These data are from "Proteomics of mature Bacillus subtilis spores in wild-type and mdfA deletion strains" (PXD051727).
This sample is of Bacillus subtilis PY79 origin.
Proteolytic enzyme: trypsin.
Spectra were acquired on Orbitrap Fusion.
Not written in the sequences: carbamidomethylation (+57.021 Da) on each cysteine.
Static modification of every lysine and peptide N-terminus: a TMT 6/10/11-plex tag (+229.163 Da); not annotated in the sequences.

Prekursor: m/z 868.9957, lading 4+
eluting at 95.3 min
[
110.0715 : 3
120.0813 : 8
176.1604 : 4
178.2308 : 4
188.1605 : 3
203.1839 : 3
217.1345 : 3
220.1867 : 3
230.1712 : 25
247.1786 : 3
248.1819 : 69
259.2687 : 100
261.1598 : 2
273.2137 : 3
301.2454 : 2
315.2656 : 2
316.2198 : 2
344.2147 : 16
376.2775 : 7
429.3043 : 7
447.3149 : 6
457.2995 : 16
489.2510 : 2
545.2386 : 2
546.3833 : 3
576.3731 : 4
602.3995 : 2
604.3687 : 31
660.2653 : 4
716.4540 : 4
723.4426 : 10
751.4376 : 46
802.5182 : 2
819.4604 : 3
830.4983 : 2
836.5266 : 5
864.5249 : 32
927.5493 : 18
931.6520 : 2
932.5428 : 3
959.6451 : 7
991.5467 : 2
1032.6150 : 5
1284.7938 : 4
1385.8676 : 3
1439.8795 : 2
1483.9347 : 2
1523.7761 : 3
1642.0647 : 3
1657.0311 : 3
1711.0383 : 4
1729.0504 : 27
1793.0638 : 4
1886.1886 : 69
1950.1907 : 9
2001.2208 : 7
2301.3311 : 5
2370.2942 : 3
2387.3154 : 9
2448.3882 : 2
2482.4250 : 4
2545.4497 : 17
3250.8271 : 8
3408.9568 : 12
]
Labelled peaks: 1886.1886 y11-CH4SO, 751.4376 b4, 864.5249 b5, 604.3687 b3, 230.1712 cleaved tag, 927.5493 y7-CH4SO, 2545.4497 y17-CH4SO, 457.2995 b2, 344.2147 b1, 723.4426 a4, 1950.1907 y11, 120.0813 imm F, 429.3043 a2, 959.6451 internal PFKK, 376.2775 y1, 2001.2208 y12-CH4SO, 447.3149 y2, 836.5266 a5, 2301.3311 y15-CH4SO, 2482.4250 b15, 660.2653 internal PFGQDD, 576.3731 a3, 716.4540 y5-CH4SO, 546.3833 y3, 1523.7761 b11, 1642.0647 y9-CH4SO, 830.4983 y6-CH4SO, 2448.3882 y16-CH4SO, 545.2386 internal PFGQD, 316.2198 a1, 991.5467 y7
Possible peptides:
- NIFFIPFGQDDPFKKPNSM(ox)VAK, 90%
Modifications: oxidation on M19
Formula: C152[13C]16H258N32[15N]4O40S
Precursor error: +3.9 ppm
Matched intensity: 55%
Backbone bonds with an ion: 10 of 21
Species: Bacillus subtilis
Neutral mass: 3471.954 Da
Order not fixed by the main ion series: P6-D11, P12-K15, P16-M19